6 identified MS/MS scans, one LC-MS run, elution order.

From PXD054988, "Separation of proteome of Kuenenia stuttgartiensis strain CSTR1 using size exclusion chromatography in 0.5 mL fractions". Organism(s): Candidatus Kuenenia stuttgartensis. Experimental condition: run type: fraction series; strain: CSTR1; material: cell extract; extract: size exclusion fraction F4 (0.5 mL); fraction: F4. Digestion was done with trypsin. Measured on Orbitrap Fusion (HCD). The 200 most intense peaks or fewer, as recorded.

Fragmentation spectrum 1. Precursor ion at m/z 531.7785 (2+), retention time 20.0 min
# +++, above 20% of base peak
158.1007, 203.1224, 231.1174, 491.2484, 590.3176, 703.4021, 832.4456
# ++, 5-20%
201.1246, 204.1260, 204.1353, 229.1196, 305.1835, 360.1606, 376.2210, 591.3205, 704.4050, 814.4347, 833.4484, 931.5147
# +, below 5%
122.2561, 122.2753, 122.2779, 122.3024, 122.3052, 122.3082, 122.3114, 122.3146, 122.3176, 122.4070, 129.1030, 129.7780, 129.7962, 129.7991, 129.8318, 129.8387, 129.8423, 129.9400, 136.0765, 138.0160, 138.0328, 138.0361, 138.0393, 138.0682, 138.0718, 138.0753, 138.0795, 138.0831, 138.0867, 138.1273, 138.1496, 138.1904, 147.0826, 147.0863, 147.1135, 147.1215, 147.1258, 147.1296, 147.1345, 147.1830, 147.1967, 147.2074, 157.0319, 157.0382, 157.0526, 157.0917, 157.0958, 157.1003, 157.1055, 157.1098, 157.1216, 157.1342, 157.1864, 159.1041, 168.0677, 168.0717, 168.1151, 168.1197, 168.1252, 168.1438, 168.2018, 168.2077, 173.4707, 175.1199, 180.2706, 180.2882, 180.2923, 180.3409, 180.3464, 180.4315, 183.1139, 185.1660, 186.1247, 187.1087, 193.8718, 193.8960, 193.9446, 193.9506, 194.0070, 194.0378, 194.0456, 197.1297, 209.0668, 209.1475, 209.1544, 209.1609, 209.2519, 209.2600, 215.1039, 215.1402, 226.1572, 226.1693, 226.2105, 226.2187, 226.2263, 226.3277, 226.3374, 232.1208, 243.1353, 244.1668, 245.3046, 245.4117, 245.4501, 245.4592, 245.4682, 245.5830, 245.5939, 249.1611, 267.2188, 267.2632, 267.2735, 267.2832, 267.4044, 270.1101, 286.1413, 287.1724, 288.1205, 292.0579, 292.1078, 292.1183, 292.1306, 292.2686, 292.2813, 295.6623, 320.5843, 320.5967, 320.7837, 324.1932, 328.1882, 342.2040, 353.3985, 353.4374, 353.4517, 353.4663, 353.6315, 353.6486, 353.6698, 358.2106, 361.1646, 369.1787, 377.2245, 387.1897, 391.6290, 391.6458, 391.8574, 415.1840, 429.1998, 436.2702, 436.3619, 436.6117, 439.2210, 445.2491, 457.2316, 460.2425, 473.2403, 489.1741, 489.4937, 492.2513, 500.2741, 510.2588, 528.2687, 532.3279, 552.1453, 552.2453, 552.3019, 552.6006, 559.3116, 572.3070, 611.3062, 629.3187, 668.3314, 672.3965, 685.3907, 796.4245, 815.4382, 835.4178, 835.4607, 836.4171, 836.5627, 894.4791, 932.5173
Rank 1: MVEIVDATGK - high, 99%
Mods: none
Mass error: -0.2 ppm
Share of listed intensity explained: 67%
Cleavages seen: 9 of 9
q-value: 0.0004
Peak identities: 129.1030 (y1-H2O) | 147.1135 (y1) | 186.1247 (y2-H2O) | 187.1087 (y2-NH3) | 201.1246 (internal VE-CO) | 203.1224 (a2) | 204.1260 (a2 13C) | 204.1353 (y2) | 215.1039 (internal VD) | 215.1402 (internal EI-CO) | 229.1196 (internal VE) | 231.1174 (b2) | 232.1208 (b2 13C) | 243.1353 (internal EI) | 270.1101 (internal DAT-H2O) | 286.1413 (internal VDA) | 287.1724 (y3-H2O) | 288.1205 (internal DAT) | 295.6623 (y6 2+) | 305.1835 (y3) | 324.1932 (internal VEI-H2O) | 328.1882 (internal IVD) | 342.2040 (internal VEI) | 358.2106 (y4-H2O) | 360.1606 (b3) | 361.1646 (b3 13C) | 376.2210 (y4) | 377.2245 (y4 13C) | 387.1897 (internal VDAT) | 445.2491 (a4) | 457.2316 (internal EIVD) | 473.2403 (b4) | 491.2484 (y5) | 492.2513 (y5 13C) | 590.3176 (y6) | 591.3205 (y6 13C) | 685.3907 (y7-H2O) | 703.4021 (y7) | 704.4050 (y7 13C) | 814.4347 (y8-H2O) | 815.4382 (y8-H2O 13C) | 832.4456 (y8) | 833.4484 (y8 13C) | 931.5147 (y9) | 932.5173 (y9 13C)

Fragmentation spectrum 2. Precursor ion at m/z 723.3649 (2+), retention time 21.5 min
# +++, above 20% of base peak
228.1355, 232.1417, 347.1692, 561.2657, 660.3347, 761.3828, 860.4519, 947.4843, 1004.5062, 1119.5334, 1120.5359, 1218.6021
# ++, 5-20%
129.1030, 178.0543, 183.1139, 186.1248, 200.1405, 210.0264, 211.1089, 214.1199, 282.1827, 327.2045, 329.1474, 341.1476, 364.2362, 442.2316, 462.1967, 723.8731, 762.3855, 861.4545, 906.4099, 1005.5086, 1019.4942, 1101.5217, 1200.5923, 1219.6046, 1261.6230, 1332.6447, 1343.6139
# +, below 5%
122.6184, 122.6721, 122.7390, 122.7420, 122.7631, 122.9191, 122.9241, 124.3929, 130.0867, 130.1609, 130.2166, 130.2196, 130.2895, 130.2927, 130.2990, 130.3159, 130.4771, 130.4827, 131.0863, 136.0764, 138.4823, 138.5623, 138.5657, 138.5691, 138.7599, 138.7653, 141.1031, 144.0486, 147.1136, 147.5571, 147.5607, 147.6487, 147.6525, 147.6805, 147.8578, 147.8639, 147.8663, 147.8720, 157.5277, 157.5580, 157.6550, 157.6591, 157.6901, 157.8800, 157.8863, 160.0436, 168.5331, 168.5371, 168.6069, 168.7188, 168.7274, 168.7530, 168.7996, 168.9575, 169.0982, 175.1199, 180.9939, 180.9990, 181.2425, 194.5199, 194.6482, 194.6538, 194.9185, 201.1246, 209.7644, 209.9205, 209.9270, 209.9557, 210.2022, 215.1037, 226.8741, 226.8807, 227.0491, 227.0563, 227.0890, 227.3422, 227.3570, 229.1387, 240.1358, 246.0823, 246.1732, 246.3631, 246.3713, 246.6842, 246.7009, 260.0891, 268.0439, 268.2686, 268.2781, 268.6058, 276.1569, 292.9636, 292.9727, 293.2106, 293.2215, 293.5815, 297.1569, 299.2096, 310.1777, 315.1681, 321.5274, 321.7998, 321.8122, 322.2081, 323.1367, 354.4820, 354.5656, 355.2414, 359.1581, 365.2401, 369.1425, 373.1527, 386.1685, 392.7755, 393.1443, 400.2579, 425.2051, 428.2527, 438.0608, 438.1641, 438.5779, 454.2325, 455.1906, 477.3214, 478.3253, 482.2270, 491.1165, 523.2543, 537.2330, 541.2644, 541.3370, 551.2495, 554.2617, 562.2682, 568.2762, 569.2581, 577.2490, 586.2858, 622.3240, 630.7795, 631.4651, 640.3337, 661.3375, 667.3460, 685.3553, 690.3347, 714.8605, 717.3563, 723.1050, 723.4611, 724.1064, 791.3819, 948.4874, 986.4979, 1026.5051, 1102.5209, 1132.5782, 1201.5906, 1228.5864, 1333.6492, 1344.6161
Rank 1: INVDGSVTVVDDGR - high, 99%
Mods: none
Mass error: -0.4 ppm
Share of listed intensity explained: 69%
Cleavages seen: 13 of 13
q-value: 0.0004
Peak identities: 175.1199 (y1) | 183.1139 (internal VT-H2O) | 200.1405 (a2) | 201.1246 (internal VT) | 211.1089 (b2-NH3) | 214.1199 (internal NV) | 215.1037 (internal VD) | 228.1355 (b2) | 229.1387 (b2 13C) | 232.1417 (y2) | 260.0891 (internal DGS) | 299.2096 (a3) | 310.1777 (b3-NH3) | 327.2045 (b3) | 329.1474 (internal NVD) | 347.1692 (y3) | 359.1581 (internal VDGS) | 386.1685 (internal NVDG) | 425.2051 (b4-NH3) | 442.2316 (b4) | 462.1967 (y4) | 482.2270 (b5-NH3) | 561.2657 (y5) | 562.2682 (y5 13C) | 568.2762 (b6-H2O) | 569.2581 (b6-NH3) | 586.2858 (b6) | 660.3347 (y6) | 661.3375 (y6 13C) | 667.3460 (b7-H2O) | 685.3553 (b7) | 714.8605 (precursor-NH3 2+) | 761.3828 (y7) | 762.3855 (y7 13C) | 860.4519 (y8) | 861.4545 (y8 13C) | 947.4843 (y9) | 948.4874 (y9 13C) | 986.4979 (y10-H2O) | 1004.5062 (y10) | 1005.5086 (y10 13C) | 1101.5217 (y11-H2O) | 1102.5209 (y11-H2O 13C) | 1119.5334 (y11) | 1120.5359 (y11 13C) | 1200.5923 (y12-H2O) | 1201.5906 (y12-H2O 13C) | 1218.6021 (y12) | 1219.6046 (y12 13C) | 1332.6447 (y13) | 1333.6492 (y13 13C)
Likely also present: GKEILDTIADDEK/2 at m/z 723.87, with 147.1136 (y1) | 186.1248 (b2) | 276.1569 (y2) | 315.1681 (b3) | 428.2527 (b4) | 541.3370 (b5) | 577.2490 (y5) | 690.3347 (y6) | 791.3819 (y7) | 906.4099 (y8) | 1019.4942 (y9) | 1132.5782 (y10) | 1261.6230 (y11)

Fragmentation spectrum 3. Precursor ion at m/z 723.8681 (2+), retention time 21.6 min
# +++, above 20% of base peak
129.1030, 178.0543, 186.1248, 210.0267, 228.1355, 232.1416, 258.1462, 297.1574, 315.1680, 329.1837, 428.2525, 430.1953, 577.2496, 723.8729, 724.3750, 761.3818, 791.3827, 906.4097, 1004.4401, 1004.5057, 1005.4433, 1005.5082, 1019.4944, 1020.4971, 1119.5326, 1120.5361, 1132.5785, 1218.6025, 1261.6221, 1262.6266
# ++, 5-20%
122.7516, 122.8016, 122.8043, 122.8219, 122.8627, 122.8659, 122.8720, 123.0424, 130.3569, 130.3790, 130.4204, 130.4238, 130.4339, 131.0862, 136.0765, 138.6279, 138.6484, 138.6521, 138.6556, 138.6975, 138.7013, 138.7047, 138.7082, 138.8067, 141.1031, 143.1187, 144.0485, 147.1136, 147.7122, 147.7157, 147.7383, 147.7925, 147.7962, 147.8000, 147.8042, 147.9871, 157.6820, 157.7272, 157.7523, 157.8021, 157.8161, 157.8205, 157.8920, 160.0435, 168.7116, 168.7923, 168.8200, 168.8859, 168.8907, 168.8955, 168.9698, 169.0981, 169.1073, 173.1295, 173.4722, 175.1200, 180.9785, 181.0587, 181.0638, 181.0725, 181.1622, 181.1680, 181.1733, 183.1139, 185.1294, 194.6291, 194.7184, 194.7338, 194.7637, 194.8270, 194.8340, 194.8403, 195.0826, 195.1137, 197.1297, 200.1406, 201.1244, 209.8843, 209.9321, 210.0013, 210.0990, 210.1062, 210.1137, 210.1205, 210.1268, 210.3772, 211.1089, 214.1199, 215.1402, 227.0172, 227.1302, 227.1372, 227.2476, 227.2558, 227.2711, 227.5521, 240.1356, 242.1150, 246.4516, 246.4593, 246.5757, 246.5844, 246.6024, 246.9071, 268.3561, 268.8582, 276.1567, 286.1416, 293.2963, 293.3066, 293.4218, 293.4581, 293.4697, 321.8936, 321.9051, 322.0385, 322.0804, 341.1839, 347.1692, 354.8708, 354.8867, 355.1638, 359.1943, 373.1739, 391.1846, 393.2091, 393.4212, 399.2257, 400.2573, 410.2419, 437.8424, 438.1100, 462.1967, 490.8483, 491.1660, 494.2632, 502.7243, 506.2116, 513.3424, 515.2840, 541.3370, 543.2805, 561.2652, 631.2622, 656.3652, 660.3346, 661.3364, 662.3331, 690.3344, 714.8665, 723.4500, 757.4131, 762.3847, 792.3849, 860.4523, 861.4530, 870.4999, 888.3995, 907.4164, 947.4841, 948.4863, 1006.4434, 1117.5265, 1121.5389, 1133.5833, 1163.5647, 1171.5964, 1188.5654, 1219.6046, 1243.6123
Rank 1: GKEILDTIADDEK - high, 99%
Mods: none
Mass error: -2.3 ppm
Share of listed intensity explained: 40%
Cleavages seen: 11 of 12
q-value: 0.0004
Peak identities: 129.1030 (y1-H2O) | 147.1136 (y1) | 169.0981 (b2-NH3) | 185.1294 (internal IA) | 186.1248 (b2) | 197.1297 (internal TI-H2O) | 215.1402 (internal TI) | 258.1462 (y2-H2O) | 276.1567 (y2) | 297.1574 (b3-H2O) | 315.1680 (b3) | 373.1739 (y3-H2O) | 391.1846 (y3) | 400.2573 (a4) | 410.2419 (b4-H2O) | 428.2525 (b4) | 506.2116 (y4) | 513.3424 (a5) | 541.3370 (b5) | 577.2496 (y5) | 656.3652 (b6) | 690.3344 (y6) | 714.8665 (precursor-H2O 2+) | 723.8729 (precursor 2+) | 724.3750 (precursor 2+ 13C) | 757.4131 (b7) | 791.3827 (y7) | 792.3849 (y7 13C) | 870.4999 (b8) | 888.3995 (y8-H2O) | 906.4097 (y8) | 907.4164 (y8 13C) | 1019.4944 (y9) | 1020.4971 (y9 13C) | 1132.5785 (y10) | 1133.5833 (y10 13C) | 1171.5964 (b11) | 1243.6123 (y11-H2O) | 1261.6221 (y11) | 1262.6266 (y11 13C)
Likely also present: INVDGSVTVVDDGR/2 at m/z 723.36, with 175.1200 (y1) | 228.1355 (b2) | 232.1416 (y2) | 347.1692 (y3) | 462.1967 (y4) | 561.2652 (y5) | 660.3346 (y6) | 761.3818 (y7) | 860.4523 (y8) | 947.4841 (y9) | 1004.5057 (y10) | 1119.5326 (y11) | 1218.6025 (y12)

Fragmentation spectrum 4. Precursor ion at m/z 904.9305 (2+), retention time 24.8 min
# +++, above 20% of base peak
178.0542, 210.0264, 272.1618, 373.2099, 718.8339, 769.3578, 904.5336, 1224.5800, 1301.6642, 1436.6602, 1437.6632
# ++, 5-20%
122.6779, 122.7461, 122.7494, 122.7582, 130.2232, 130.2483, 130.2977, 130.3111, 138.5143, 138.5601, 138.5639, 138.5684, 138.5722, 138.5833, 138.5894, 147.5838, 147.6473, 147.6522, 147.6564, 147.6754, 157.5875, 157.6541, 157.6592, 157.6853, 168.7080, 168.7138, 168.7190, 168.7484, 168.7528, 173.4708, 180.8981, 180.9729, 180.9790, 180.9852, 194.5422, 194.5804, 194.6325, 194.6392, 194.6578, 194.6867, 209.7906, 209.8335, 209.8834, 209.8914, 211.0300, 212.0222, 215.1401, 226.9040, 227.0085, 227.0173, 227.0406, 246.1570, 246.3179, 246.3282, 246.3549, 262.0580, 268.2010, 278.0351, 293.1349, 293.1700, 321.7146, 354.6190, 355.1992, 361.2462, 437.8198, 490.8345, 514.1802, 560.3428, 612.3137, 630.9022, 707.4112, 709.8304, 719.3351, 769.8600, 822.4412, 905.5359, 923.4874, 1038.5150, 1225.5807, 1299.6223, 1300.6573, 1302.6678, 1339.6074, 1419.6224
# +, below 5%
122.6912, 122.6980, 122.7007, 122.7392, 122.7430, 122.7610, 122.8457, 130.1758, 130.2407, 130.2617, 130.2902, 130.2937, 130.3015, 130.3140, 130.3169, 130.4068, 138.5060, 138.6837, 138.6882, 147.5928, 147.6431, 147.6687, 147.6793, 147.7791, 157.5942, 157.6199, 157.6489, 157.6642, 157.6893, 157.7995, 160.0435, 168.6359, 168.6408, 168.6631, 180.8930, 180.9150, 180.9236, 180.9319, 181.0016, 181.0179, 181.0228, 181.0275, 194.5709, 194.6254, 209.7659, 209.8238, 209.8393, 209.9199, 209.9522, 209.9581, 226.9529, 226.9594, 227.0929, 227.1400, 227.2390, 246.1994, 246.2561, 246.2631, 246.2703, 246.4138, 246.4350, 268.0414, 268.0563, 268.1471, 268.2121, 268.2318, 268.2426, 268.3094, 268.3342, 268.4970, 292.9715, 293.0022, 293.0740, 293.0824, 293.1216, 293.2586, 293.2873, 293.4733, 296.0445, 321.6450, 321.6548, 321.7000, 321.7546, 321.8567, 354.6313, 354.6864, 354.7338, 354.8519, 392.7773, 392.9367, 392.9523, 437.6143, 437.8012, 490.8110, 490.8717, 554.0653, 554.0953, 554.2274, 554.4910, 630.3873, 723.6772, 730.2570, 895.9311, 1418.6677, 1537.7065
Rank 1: TGITPDGEDTDFAQTLK - high, 99%
Mods: none
Mass error: -0.6 ppm
Share of listed intensity explained: 25%
Cleavages seen: 10 of 16
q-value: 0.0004
Protein: Threonine dehydrogenase-related Zn-dependent dehydrogenase (KsCSTR_04010, Q1PXS8)
Protein positions: 149-165
Peak identities: 272.1618 (b3) | 355.1992 (b4-H2O) | 361.2462 (y3) | 373.2099 (b4) | 514.1802 (internal PDGED) | 560.3428 (y5) | 707.4112 (y6) | 709.8304 (y13-H2O 2+) | 718.8339 (y13 2+) | 719.3351 (y13 2+ 13C) | 769.3578 (y14 2+) | 769.8600 (y14 2+ 13C) | 822.4412 (y7) | 895.9311 (precursor-H2O 2+) | 923.4874 (y8) | 1038.5150 (y9) | 1224.5800 (y11) | 1225.5807 (y11 13C) | 1339.6074 (y12) | 1419.6224 (y13-NH3) | 1436.6602 (y13) | 1437.6632 (y13 13C) | 1537.7065 (y14)

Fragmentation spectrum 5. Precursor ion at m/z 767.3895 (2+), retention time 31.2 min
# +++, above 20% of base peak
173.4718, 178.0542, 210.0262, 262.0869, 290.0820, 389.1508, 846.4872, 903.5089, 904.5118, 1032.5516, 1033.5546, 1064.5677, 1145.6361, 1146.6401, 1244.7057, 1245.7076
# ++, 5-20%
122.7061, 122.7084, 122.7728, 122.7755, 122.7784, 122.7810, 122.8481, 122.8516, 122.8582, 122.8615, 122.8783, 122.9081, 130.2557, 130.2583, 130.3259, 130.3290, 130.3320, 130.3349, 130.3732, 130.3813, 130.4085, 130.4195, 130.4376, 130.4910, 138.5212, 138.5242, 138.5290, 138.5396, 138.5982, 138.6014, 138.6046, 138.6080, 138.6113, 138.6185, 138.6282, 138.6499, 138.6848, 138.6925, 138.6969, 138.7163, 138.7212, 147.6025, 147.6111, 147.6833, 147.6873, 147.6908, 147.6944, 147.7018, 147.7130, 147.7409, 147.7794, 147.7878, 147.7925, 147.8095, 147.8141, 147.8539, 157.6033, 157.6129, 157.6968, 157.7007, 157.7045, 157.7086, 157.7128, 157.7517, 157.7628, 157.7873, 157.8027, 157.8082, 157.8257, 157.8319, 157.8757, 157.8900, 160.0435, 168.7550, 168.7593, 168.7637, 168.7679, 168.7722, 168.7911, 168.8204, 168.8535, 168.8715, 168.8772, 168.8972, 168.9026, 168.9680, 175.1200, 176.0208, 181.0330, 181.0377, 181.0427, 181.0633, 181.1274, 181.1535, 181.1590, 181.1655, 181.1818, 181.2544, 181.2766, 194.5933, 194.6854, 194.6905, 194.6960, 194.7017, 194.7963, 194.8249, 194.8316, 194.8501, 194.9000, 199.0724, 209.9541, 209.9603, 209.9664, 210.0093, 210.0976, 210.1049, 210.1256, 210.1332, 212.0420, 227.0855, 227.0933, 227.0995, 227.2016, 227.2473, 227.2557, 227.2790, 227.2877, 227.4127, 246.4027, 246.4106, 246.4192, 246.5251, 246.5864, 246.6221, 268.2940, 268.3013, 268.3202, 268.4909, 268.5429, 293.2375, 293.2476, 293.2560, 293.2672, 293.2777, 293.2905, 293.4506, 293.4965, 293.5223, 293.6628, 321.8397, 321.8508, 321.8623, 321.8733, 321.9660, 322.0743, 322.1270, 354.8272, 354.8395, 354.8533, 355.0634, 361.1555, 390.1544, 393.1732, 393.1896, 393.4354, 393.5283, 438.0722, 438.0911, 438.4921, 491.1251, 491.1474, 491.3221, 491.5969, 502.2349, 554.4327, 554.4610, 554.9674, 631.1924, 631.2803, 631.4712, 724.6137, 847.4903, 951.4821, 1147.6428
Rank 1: C[Carbamidomethyl]EVIEGPFSNLLR - fairly high, 90%
Mods: carbamidomethylation on C1
Mass error: -0.8 ppm
Share of listed intensity explained: 28%
Cleavages seen: 6 of 12
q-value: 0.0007
Protein: MotA/TolQ/ExbB proton channel family protein (exbB, Q1PWB7)
Protein positions: 62-74
Peak identities: 175.1200 (y1) | 262.0869 (a2) | 290.0820 (b2) | 361.1555 (a3) | 389.1508 (b3) | 390.1544 (b3 13C) | 502.2349 (b4) | 631.2803 (b5) | 846.4872 (y7) | 847.4903 (y7 13C) | 903.5089 (y8) | 904.5118 (y8 13C) | 1032.5516 (y9) | 1033.5546 (y9 13C) | 1145.6361 (y10) | 1146.6401 (y10 13C) | 1147.6428 (y10 13C2) | 1244.7057 (y11) | 1245.7076 (y11 13C)

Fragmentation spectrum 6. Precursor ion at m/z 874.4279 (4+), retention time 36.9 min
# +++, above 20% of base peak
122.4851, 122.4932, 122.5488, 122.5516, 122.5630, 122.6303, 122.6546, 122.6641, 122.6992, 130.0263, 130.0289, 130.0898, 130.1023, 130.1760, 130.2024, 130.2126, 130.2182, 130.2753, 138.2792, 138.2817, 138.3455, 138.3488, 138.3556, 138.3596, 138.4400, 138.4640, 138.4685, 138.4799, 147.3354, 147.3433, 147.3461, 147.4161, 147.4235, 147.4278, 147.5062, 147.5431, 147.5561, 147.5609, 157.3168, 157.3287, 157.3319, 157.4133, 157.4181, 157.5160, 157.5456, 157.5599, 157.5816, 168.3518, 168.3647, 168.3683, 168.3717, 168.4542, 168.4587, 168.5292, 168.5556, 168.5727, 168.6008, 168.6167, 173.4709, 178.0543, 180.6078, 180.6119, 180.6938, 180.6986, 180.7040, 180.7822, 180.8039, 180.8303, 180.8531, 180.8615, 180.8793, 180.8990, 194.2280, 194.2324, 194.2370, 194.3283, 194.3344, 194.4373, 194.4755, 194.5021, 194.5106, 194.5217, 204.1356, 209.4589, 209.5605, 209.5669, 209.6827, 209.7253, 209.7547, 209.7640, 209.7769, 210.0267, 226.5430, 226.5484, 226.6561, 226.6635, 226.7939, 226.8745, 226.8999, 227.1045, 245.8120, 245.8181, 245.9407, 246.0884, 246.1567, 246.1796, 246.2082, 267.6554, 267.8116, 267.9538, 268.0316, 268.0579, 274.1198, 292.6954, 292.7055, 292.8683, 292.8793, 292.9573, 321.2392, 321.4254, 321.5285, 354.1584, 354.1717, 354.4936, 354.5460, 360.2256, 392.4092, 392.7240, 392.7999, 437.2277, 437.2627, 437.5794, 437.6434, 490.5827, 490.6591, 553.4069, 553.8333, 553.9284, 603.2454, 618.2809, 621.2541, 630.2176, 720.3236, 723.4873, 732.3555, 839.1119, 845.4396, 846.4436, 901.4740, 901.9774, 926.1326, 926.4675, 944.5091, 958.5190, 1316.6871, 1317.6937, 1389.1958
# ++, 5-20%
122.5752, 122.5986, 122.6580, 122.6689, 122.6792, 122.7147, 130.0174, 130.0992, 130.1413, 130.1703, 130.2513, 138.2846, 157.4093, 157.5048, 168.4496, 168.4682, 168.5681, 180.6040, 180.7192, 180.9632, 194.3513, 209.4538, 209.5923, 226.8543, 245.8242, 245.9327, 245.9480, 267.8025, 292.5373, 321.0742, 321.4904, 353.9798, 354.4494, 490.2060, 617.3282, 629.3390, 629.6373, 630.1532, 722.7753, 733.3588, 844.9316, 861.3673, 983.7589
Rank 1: DDVGSFVPEYIDNEILEKDPFQVLDQEGVGK - fairly high, 90%
Mods: none
Mass error: +1.4 ppm
Share of listed intensity explained: 10%
Cleavages seen: 11 of 30
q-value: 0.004
Protein: Pyruvate, phosphate dikinase (ppsA, Q1Q177)
Protein positions: 822-852
Peak identities: 204.1356 (y2) | 360.2256 (y4) | 603.2454 (b6-H2O) | 617.3282 (y6) | 621.2541 (b6) | 720.3236 (b7) | 732.3555 (y7) | 733.3588 (y7 13C) | 844.9316 (y15 2+) | 845.4396 (y8) | 846.4436 (y8 13C) | 901.4740 (y16 2+) | 901.9774 (y16 2+ 13C) | 944.5091 (y9) | 1316.6871 (y12) | 1317.6937 (y12 13C)